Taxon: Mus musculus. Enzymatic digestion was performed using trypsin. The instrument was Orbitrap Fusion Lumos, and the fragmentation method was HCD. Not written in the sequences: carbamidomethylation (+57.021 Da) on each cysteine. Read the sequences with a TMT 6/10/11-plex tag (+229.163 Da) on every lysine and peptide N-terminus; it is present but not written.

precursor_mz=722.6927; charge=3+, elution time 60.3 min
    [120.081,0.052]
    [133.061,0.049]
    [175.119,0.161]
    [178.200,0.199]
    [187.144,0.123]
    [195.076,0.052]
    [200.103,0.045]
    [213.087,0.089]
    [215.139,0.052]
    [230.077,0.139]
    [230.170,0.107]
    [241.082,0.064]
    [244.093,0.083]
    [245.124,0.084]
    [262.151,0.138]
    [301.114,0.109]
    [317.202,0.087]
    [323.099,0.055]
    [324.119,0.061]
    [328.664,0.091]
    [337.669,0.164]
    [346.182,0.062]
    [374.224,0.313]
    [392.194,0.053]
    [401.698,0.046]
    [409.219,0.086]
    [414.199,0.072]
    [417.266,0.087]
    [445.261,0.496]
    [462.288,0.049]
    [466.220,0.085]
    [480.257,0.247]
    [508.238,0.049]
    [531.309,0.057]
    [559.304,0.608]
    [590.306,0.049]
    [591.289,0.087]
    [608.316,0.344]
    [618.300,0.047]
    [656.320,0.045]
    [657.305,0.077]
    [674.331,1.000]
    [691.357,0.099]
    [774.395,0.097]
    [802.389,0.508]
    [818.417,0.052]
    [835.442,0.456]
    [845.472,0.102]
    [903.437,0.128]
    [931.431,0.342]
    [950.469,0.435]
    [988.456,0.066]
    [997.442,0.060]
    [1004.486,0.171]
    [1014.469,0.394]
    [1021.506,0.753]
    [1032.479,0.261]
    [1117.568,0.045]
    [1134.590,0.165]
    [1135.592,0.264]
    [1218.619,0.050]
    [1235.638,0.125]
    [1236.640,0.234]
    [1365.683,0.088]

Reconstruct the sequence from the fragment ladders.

The precursor is at m/z 722.6927, its charge is 3+, and its neutral mass is 2165.056 Da.

With water plus a proton (19.018) as the starting point, the y ladder from the C-terminus reads:
y1 175.119: +156.101 = R
y2 262.151: +87.032 = S
y3 409.219: +147.068 = F
y4 480.257: +71.038 = A
y5 608.316: +128.059 = Q
y7 835.442: +227.126 = a gap, perhaps A + R, or L/I + N, or Q + V
y8 950.469: +115.027 = D
y9 1021.506: +71.037 = A
y10 1134.590: +113.084 = L/I
y11 1235.638: +101.048 = T
Difference between MH+ and the last y ion: 930.43 = a gap (residues unknown)

Here is the b series, read from the N-terminus and starting from a proton (1.007):
b1 317.202: +316.195 = S with the terminal +229.16
b2 374.224: +57.022 = G
b3 445.261: +71.037 = A
b4 559.304: +114.043 = N
b5 674.331: +115.027 = D
b6 802.389: +128.058 = Q
b7 931.431: +129.042 = E
b8 1032.479: +101.048 = T

The steps fix SGANDQETLAD<gap 227.126>QAFSR, where a mass stands for residues that they leave open. Any L could be I.

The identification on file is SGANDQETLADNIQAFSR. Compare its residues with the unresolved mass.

227.126 Da is NI, whose residues add up to 227.127.
The whole peptide comes to 2165.055 Da, against 2165.056 measured.

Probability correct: 99%
Fragment ions:
mz,ion
175.12,y1 +R
262.15,y2 +S
409.22,y3 +F
480.26,y4 +A
608.32,y5 +Q
835.44,y7 +NI
950.47,y8 +D
1021.51,y9 +A
1134.59,y10 +L
1235.64,y11 +T
317.20,b1 +S
374.22,b2 +G
445.26,b3 +A
559.30,b4 +N
674.33,b5 +D
802.39,b6 +Q
931.43,b7 +E
1032.48,b8 +T
245.12,y2-NH3
392.19,y3-NH3
590.31,y5-H2O
591.29,y5-NH3
818.42,y7-NH3
1004.49,y9-NH3
1117.57,y10-NH3
1218.62,y11-NH3
656.32,b5-H2O
657.31,b5-NH3
1014.47,b8-H2O
417.27,a3
531.31,a4
774.40,a6
903.44,a7
187.14,int TL-CO
200.10,int QA
215.14,int TL
230.08,int ND
244.09,int DQ
301.11,int AND
414.20,int LADN
120.08,imm. F
230.17,tag ion